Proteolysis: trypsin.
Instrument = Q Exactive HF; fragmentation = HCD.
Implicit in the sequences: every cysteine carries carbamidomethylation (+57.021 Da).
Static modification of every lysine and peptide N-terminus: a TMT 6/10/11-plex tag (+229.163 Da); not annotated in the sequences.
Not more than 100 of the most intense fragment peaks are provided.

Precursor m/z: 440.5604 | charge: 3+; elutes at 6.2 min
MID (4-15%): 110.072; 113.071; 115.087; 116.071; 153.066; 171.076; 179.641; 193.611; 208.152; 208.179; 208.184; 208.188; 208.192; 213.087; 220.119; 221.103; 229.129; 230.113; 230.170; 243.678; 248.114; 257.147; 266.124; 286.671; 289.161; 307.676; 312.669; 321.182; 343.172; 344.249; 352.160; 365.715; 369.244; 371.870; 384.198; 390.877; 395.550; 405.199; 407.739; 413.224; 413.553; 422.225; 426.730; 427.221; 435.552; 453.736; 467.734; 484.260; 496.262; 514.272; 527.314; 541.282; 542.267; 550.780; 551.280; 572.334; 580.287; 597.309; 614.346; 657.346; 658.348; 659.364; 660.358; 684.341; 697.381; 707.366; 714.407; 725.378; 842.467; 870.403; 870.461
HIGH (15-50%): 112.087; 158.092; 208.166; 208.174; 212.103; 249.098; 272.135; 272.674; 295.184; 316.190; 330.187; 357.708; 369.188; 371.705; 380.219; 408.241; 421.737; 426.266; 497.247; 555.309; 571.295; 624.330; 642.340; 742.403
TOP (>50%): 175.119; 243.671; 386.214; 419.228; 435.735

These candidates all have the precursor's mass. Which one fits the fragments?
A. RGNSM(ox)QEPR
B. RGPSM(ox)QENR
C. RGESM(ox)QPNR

Answer: C
b and y ions matched: 1 for A, 2 for B and 10 for C.

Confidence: confident, 99%
Peak identities: 112.087: imm R-NH3, 158.092: y1-NH3, 175.119: y1, 193.611: y3++, 230.170: cleaved tag, 272.135: y2-NH3, 286.671: b3++, 289.161: y2, 321.182: b4-H2O++, 330.187: b4++, 369.188: y3-NH3, 386.214: y3, 419.228: parent-CH4SO+++, 426.266: b2-NH3, 467.734: b6++, 496.262: y4-H2O, 497.247: y4-NH3, 514.272: y4, 555.309: b3-NH3, 572.334: b3, 597.309: y5-CH4SO, 642.340: b4-NH3, 659.364: b4, 684.341: y6-CH4SO, 742.403: b5-CH4SO, 870.403: y8-CH4SO, 870.461: b6-CH4SO